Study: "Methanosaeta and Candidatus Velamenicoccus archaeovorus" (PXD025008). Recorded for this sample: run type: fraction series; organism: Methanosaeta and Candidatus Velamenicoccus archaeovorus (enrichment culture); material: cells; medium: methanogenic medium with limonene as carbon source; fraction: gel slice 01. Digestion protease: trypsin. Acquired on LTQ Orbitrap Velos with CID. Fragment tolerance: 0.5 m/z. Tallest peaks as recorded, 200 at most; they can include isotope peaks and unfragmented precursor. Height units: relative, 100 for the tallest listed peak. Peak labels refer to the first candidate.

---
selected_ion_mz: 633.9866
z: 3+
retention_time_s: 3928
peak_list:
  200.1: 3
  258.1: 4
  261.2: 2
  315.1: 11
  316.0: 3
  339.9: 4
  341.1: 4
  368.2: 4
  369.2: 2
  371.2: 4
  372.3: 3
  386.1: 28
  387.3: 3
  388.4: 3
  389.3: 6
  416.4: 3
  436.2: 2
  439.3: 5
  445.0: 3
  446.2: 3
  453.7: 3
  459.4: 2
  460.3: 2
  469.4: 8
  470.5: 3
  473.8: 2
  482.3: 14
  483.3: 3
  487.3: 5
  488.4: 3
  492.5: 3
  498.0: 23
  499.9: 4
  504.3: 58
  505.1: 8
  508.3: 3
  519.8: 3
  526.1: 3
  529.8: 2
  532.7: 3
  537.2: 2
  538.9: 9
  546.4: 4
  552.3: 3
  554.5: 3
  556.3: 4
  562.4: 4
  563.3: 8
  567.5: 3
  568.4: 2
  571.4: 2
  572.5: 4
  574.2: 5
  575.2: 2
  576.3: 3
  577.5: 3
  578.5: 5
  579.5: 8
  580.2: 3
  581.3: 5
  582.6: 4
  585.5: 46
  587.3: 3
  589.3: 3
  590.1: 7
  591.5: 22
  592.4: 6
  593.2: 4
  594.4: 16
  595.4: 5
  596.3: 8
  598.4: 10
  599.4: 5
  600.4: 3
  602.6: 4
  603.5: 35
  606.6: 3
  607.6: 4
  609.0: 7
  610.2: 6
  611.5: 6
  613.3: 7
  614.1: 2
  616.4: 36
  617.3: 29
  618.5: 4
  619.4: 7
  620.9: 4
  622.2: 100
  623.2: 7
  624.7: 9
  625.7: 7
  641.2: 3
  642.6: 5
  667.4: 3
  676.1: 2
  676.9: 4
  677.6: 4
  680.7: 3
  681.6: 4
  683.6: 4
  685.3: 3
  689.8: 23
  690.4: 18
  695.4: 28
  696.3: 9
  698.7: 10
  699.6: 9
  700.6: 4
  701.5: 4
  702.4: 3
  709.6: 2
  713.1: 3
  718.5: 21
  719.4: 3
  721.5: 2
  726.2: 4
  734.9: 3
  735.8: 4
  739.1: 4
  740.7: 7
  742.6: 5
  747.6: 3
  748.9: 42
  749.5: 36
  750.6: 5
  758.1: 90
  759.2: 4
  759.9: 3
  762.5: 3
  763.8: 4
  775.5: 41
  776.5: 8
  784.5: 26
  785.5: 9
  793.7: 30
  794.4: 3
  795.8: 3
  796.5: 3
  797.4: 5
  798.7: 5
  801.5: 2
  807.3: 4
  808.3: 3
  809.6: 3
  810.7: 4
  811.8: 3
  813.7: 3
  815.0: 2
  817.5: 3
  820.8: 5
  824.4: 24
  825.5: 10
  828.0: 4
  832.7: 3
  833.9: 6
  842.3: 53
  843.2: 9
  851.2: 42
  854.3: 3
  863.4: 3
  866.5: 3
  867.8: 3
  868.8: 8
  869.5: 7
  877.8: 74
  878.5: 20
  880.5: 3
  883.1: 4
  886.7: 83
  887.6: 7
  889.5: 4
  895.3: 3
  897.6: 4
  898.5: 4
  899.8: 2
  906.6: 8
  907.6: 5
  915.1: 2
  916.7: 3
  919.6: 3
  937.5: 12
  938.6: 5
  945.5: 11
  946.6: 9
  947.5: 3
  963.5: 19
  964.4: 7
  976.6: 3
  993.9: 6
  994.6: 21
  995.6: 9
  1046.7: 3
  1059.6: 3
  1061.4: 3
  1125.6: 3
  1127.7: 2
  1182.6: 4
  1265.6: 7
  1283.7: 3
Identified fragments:
261.2	y(2)
389.3	y(3)
504.3	y(4)
617.3	y(5)
718.5	y(6)
775.5	y(7)
963.5	y(9)
482.3	y(9)++
538.9	y(10)++
603.5	y(11)++
758.1	y(14)++
793.7	y(15)++
851.2	y(16)++
886.7	y(17)++
315.1	b(4)
386.1	b(5)
695.4	b(8)
824.4	b(9)
937.5	b(10)
994.6	b(11)
498.0	b(11)++
1125.6	b(12)
563.3	b(12)++
1182.6	b(13)
1283.7	b(14)
698.7	b(15)++
877.8	b(18)++
945.5	y(9)-H2O
594.4	y(11)-H2O++
748.9	y(14)-H2O++
784.5	y(15)-H2O++
689.8	b(15)-H2O++
387.3	b(5) iso1
505.1	y(4) iso1
618.5	y(5) iso1
696.3	b(8) iso1
719.4	y(6) iso1
776.5	y(7) iso1
825.5	b(9) iso1
938.6	b(10) iso1
964.4	y(9) iso1
995.6	b(11) iso1
Call: GAADAPLVEIGMGTLDQNK, 0.99
Modifications: none; Precursor mass error: -1.5 ppm; Share of listed intensity explained: 49%; Cleavages seen: 15 of 18; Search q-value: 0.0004; Observed mass: 1898.938 Da; Residues the ladder does not order: G1-A2, P6-V8